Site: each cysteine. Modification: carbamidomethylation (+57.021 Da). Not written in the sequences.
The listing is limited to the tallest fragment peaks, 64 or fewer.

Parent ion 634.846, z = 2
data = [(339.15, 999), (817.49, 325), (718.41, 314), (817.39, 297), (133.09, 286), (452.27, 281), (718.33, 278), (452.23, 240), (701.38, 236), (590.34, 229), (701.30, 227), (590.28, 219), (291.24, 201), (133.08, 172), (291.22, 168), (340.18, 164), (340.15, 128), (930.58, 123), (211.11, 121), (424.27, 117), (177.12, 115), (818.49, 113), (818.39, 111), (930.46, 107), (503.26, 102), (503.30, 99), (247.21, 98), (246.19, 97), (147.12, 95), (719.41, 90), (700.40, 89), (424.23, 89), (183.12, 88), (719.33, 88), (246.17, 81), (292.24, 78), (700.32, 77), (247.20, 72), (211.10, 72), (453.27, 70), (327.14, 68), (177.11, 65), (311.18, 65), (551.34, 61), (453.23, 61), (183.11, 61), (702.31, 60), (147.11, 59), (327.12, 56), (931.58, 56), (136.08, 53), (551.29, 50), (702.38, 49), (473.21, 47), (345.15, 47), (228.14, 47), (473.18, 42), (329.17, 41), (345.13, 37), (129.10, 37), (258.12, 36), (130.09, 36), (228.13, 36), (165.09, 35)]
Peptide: QLPLCHPIYK
Estimated probability: 80%
Close rivals: -
Ions assigned: 129.10 y1-H2O, 136.08 immonium Y, 147.12 y1, 311.18 a3, 329.17 y5 2+, 339.15 b3, 424.27 a4, 452.27 b4, 453.23 b4 iso1, 503.26 y4-NH3, 817.49 y6, 818.39 y6 iso1, 930.58 y7

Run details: The biological material was derived from Homo sapiens. Recorded for this sample: material: bronchoalveolar lavage fluid; extract: large extracellular vesicles; clinical group: non-lung cancer control. Cleavage enzyme: trypsin. Mass spectrometer: Orbitrap Fusion Lumos. The fragment scans are low resolution (about ±0.5 m/z).